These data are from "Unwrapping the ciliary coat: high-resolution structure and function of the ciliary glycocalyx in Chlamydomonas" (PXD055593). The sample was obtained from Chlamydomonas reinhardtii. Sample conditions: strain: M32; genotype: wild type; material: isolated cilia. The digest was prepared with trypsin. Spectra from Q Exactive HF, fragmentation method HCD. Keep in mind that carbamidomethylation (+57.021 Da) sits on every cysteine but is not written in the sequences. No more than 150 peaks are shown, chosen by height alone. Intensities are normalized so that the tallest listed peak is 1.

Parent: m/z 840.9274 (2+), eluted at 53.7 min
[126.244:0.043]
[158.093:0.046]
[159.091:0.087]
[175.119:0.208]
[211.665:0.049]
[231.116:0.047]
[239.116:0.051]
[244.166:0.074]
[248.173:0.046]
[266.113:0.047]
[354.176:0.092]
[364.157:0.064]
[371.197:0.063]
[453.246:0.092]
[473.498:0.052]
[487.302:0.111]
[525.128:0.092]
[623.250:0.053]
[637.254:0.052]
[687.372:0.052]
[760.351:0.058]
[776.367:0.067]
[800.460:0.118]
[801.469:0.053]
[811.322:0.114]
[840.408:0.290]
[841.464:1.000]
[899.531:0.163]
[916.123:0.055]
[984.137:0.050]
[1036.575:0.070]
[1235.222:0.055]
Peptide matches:
1. WDNQTHVIAESRPK: 0.90
Modified residues: none | Formula: C73H113N23O23 | Calculated monoisotopic mass: 1679.8380 Da | Error: +1.4 ppm | Matched intensity: 21% | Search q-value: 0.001 | Organism: Chlamydomonas reinhardtii | Observed mass: 1679.840 Da
Fragment annotation: 244.166 is y2, 487.302 is y4, 687.372 is y6, 800.460 is y7, 899.531 is y8, 1036.575 is y9, 159.091 is imm. W, 801.469 is y7 13C